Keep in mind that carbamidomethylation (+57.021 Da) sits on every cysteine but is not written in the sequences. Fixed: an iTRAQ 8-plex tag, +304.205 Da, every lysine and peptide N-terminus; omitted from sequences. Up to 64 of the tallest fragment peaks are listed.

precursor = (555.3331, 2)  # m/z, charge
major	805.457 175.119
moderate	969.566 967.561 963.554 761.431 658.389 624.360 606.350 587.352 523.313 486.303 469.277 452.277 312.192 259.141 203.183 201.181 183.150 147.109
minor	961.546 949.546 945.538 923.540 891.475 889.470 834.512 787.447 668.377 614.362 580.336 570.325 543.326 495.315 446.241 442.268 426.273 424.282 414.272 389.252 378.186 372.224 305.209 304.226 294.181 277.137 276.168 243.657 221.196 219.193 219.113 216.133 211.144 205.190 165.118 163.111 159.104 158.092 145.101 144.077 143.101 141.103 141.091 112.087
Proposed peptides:
* FATPLTR | confident
Chemical formula: C44[13C]7H84N13[15N]O13; Theoretical neutral mass: 1108.6547 Da; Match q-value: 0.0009; Precursor neutral mass: 1108.652 Da; Order not fixed by the main ion series: none
Peak identities: 112.087: R-NH3 immonium; 158.092: y1-NH3; 175.119: y1; 183.150: internal PL-CO; 211.144: internal PL; 243.657: y4(2+); 259.141: y2-NH3; 276.168: y2; 294.181: y5(2+); 312.192: internal TPL; 372.224: y3-NH3; 389.252: y3; 424.282: a1; 452.277: b1; 469.277: y4-NH3; 486.303: y4; 495.315: a2; 523.313: b2; 570.325: y5-NH3; 587.352: y5; 606.350: b3-H2O; 624.360: b3; 658.389: y6; 834.512: b5

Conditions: Sample organism: Capra hircus. Digestion protease: trypsin. Data acquired on Q Exactive HF.